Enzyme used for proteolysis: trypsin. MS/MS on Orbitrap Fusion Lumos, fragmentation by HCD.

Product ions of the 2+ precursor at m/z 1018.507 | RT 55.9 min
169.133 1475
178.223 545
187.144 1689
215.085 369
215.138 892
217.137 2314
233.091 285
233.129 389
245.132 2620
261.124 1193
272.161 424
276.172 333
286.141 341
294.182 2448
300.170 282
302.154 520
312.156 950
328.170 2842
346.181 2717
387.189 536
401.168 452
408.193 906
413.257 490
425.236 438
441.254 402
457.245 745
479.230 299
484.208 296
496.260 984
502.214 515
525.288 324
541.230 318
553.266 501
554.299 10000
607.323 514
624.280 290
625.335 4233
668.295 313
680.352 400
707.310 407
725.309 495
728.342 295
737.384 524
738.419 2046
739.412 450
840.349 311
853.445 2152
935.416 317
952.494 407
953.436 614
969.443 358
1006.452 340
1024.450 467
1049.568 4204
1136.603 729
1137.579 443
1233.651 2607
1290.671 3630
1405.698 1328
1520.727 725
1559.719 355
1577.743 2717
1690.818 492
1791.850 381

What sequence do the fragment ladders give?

The precursor sits at m/z 1018.507 with charge 2+, so the neutral mass is 2034.999 Da.

The y ions, taken from the C-terminus, build up from water plus a proton (19.018):
y2 294.182: +275.164 = a gap (could be F + K, in either order)
y3 457.245: +163.063 = Y
y4 554.299: +97.054 = P
y5 625.335: +71.036 = A
y6 738.419: +113.084 = L/I
y7 853.445: +115.026 = D
y9 1049.568: +196.123 = a gap (could be P + V, in either order)
y10 1136.603: +87.035 = S
y11 1233.651: +97.048 = P
y12 1290.671: +57.020 = G
y13 1405.698: +115.027 = D
y14 1520.727: +115.029 = D
y15 1577.743: +57.016 = G
y16 1690.818: +113.075 = L/I
MH+ minus the last y ion: 345.19 = a gap, not read here

b ladder, read from the N-terminal end, beginning with a proton (1.007):
b2 245.132: +244.125 = a gap (could be F + P, or L/I + M, in either order)
b3 346.181: +101.049 = T

These singly charged ions give only part of the sequence: <gap 244.125>TLGDDGPS<gap 196.123>DLAPY<gap 275.164>. L is written for L/I.

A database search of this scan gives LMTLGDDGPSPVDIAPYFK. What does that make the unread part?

The gap of 244.125 is LM, calculated 244.125.
The gap of 196.123 is PV, calculated 196.121.
The gap of 275.164 is FK, calculated 275.163.
The whole peptide comes to 2034.997 Da, against 2034.999 measured.

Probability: 99%
Labelled peaks:
| m/z | ion |
|---|---|
| 294.182 | y2 +FK |
| 457.245 | y3 +Y |
| 554.299 | y4 +P |
| 625.335 | y5 +A |
| 738.419 | y6 +I |
| 853.445 | y7 +D |
| 1049.568 | y9 +PV |
| 525.288 | y9++ |
| 1136.603 | y10 +S |
| 1233.651 | y11 +P |
| 1290.671 | y12 +G |
| 1405.698 | y13 +D |
| 1520.727 | y14 +D |
| 1577.743 | y15 +G |
| 1690.818 | y16 +L |
| 245.132 | b2 +LM |
| 346.181 | b3 +T |
| 276.172 | y2-H2O |
| 328.170 | b3-H2O |
| 441.254 | b4-H2O |
| 969.443 | b10-H2O |
| 217.137 | a2 |
| 187.144 | internal TL-CO |
| 215.138 | internal TL |
| 233.129 | internal PY-CO |
| 261.124 | internal PY |
| 272.161 | internal TLG |
| 286.141 | internal LGD |
| 312.156 | internal PVD |
| 387.189 | internal TLGD |
| 401.168 | internal LGDD |
| 408.193 | internal PYF |
| 479.230 | internal APYF |